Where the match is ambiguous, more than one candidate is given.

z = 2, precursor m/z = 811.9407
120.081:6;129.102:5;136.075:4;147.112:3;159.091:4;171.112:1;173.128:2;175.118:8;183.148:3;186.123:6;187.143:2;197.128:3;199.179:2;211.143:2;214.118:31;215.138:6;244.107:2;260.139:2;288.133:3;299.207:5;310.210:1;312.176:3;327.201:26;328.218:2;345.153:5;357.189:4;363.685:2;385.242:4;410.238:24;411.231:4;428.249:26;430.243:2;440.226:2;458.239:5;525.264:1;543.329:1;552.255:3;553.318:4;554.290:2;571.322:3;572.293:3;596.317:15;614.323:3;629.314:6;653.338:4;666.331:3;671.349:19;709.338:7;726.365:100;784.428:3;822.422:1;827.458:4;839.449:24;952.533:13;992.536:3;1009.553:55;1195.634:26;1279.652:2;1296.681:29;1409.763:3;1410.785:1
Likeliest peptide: (carb)-GIITWGLLPGPYHR (firm)
Precursor mass error: -3.7 ppm
Protein's organism: Homo sapiens
Observed mass: 1621.867 Da
Annotated peaks: y1 175.118, y2 312.176, y4 572.293, y5 629.314, y6 726.365, y7 839.449, y8 952.533, y9 1009.553, y10 1195.634, y11 1296.681, y12 1409.763, b2 214.118, b3 327.201, b4 428.249, b5 614.323, b6 671.349, b7 784.428, y6-NH3 709.338, y7-NH3 822.422, y9-NH3 992.536, y11-NH3 1279.652, b4-H2O 410.238, b5-H2O 596.317, b6-H2O 653.338, a2 186.123, a3 299.207, internal GL 171.112, internal LP-CO 183.148, internal IT-CO 187.143, internal IT-H2O 197.128, internal LP 211.143, internal IT 215.138, internal WG 244.107, internal TW-CO 260.139, internal TW 288.133, internal TWG 345.153, internal WGL 357.189, internal ITWG 458.239, internal PGPYH 552.255, Y immonium 136.075, W immonium 159.091

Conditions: Sample organism: Homo sapiens. Experimental condition: run type: fraction series; strain: HEK293; material: cells; dose: 1 mg peptide; fraction: 06. Proteins were cut into peptides with trypsin. The fragments were produced by HCD.